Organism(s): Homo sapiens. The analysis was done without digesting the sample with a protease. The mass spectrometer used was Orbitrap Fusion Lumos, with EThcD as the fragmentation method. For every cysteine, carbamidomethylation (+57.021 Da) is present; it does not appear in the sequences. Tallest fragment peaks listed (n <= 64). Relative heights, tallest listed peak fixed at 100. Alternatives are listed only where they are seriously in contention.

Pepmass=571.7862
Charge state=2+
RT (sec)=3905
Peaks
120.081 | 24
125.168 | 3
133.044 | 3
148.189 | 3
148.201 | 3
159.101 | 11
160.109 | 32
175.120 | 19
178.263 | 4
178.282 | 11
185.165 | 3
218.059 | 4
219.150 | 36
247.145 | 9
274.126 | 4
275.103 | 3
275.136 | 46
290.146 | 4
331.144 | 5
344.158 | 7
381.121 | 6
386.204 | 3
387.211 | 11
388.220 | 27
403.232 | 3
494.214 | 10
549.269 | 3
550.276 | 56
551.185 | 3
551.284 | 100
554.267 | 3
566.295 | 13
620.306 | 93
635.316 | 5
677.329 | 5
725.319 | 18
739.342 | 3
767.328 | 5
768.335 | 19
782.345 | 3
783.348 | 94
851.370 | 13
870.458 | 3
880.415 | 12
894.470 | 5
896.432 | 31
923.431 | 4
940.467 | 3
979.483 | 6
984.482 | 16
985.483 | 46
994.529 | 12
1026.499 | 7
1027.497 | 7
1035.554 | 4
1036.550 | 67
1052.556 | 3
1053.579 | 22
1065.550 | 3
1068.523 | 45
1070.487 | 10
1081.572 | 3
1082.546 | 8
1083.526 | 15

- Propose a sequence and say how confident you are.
  FVIGCYLDR
Confidence: 99%

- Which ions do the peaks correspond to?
  120.081: immonium F, 133.044: immonium C(cam), 159.101: z1+, 175.120: y1+, 218.059: internal GC, 219.150: a2+, 247.145: b2+, 274.126: z2+, 275.136: y4-NH3++, 290.146: y2+, 331.144: internal IGC, 381.121: internal GCY, 386.204: y3-NH3+, 387.211: z3+, 388.220: z3+H+, 403.232: y3+, 549.269: y4-NH3+, 550.276: z4+, 551.284: z4+H+, 566.295: y4+, 767.328: z6+, 768.335: z6+H+, 783.348: y6+, 870.458: c7+, 880.415: z7+, 896.432: y7+, 979.483: z8+, 984.482: c8-H+, 985.483: c8+